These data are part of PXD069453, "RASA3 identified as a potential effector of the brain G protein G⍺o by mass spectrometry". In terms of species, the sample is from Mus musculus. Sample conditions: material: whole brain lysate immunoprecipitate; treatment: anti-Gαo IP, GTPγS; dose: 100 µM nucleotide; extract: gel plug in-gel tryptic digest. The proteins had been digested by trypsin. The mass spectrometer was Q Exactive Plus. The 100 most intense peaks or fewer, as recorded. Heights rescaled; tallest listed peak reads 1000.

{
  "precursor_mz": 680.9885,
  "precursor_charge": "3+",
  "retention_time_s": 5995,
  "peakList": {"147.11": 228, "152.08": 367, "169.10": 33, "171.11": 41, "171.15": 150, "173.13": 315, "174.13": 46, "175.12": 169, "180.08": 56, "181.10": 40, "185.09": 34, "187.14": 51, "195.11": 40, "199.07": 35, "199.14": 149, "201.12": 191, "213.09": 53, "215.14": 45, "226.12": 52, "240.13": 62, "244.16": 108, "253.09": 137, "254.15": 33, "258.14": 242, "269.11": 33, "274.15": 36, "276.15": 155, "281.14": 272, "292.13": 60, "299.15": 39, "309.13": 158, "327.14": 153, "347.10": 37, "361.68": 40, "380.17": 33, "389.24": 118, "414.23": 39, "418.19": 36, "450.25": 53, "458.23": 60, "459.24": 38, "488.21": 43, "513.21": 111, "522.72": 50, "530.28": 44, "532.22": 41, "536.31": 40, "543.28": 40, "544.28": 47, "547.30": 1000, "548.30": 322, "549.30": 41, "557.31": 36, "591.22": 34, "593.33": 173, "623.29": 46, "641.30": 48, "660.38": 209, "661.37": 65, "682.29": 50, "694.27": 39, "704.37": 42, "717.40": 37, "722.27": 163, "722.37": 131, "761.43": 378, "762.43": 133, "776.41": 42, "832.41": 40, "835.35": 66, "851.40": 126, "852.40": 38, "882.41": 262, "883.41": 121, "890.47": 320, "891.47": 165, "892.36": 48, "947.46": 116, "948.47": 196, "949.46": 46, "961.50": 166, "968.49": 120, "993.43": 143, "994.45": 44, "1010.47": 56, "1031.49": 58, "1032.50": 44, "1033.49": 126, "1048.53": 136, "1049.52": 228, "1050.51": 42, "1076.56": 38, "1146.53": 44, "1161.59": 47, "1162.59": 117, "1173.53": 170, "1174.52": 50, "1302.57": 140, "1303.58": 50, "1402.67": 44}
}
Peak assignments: 175.12 = y1+ +R | 450.25 = y4+ +AGF | 547.30 = y5+ +P | 274.15 = y5++ | 660.38 = y6+ +L | 761.43 = y7+ +T | 890.47 = y8+ +E | 961.50 = y9+ +A | 1048.53 = y10+ +S | 253.09 = b2+ +DH | 591.22 = b6+ | 722.27 = b7+ +M | 835.35 = b8+ +L | 892.36 = b9+ +G | 993.43 = b10+ +T | 530.28 = y5-NH3+ | 1031.49 = y10-NH3+ | 488.21 = b10-H2O++ | 694.27 = a7+ | 226.12 = internal PAG | 548.30 = y5+ isotope | 549.30 = y5+ 2nd isotope | 762.43 = y7+ isotope | 891.47 = y8+ isotope | 1032.50 = y10-NH3+ isotope
Putative peptide: DHHSGGMLGTSAETLPAGFR 99%
Formula: C86H133N27O29S
Monoisotopic mass: 2039.9483 Da
Error: -2.3 ppm
Intensity explained: 37%
Bonds covered: 13 of 19
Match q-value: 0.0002
Stretches of unproven order: D1-H2, H3-G6, A17-F19